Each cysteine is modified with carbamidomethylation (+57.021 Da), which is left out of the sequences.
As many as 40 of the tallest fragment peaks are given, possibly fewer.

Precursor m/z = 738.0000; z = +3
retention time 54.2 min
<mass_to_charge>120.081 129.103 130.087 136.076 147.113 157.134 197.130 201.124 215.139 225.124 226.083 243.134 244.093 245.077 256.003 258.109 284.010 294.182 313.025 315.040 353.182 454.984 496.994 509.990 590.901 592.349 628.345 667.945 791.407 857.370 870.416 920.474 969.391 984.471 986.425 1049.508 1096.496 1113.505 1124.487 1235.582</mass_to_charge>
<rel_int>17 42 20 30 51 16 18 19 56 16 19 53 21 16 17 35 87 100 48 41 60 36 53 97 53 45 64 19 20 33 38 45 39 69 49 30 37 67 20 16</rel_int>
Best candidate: ELQENQDEIENMM(+15.99)NAIFK
Conf.: 65%
Lower-ranked matches: ELQENQDEIENM(+15.99)MNAIFK (25%)
Positional isomers that this scan does not fully resolve.
Protein match: Cohesin subunit SA-2 (STAG2, Q8N3U4) | Observed mass: 2210.978 Da
Marked peaks under the best match: y2+ 294.182; y8+ 984.471; y9+ 1113.505; b3-H2O+ 353.182; a2+ 215.139; b2+ 243.134; y1+ 147.113; b8+ 986.425; y8-CH4SO+ 920.474; y5+ 592.349; y1-H2O+ 129.103; b8-NH3+ 969.391; y7+ 870.416; y9-NH3+ 1096.496; int. QE 258.109; b7+ 857.370; y9-CH4SO+ 1049.508; int. EN 244.093; y1-NH3+ 130.087; int. EN-H2O 226.083; imm. F 120.081; int. DE 245.077; b2-H2O+ 225.124

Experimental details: The sample was sourced from Homo sapiens. Digestion: trypsin. Fragmentation = HCD.